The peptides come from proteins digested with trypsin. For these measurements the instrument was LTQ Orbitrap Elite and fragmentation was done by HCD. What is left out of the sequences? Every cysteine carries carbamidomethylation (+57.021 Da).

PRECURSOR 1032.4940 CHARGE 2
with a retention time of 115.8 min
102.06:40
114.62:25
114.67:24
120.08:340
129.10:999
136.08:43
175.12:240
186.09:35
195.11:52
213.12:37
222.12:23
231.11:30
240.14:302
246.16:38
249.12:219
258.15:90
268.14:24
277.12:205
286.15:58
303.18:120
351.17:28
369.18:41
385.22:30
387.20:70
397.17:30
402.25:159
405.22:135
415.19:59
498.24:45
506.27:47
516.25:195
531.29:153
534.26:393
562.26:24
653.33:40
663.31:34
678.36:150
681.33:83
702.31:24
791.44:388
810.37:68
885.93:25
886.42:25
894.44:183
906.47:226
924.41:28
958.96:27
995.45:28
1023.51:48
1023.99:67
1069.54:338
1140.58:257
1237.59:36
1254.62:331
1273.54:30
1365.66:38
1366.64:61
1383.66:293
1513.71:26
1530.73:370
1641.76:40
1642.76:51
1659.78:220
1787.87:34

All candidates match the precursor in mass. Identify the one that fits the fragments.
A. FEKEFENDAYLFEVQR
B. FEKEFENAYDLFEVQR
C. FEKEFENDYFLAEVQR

Best fit: B
Matched b and y ions: 21 for A, 24 for B and 18 for C.

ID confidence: 0.99
Peak assignments: 102.06 imm(E); 120.08 imm(F); 136.08 imm(Y); 175.12 y1; 240.14 internal EK-H2O; 249.12 a2; 258.15 internal EK; 277.12 b2; 286.15 y2-NH3; 303.18 y2; 385.22 y3-NH3; 402.25 y3; 405.22 b3; 506.27 a4; 516.25 b4-H2O; 531.29 y4; 534.26 b4; 653.33 a5; 678.36 y5; 681.33 b5; 791.44 y6; 810.37 b6; 885.93 y14-NH3^2; 894.44 y14^2; 906.47 y7; 924.41 b7; 958.96 y15^2; 995.45 b8; 1023.99 precursor-NH3^2; 1069.54 y8; 1140.58 y9; 1237.59 y10-NH3; 1254.62 y10; 1273.54 b10; 1365.66 y11-H2O; 1366.64 y11-NH3; 1383.66 y11; 1513.71 y12-NH3; 1530.73 y12; 1641.76 y13-H2O; 1642.76 y13-H2O 13C; 1659.78 y13; 1787.87 y14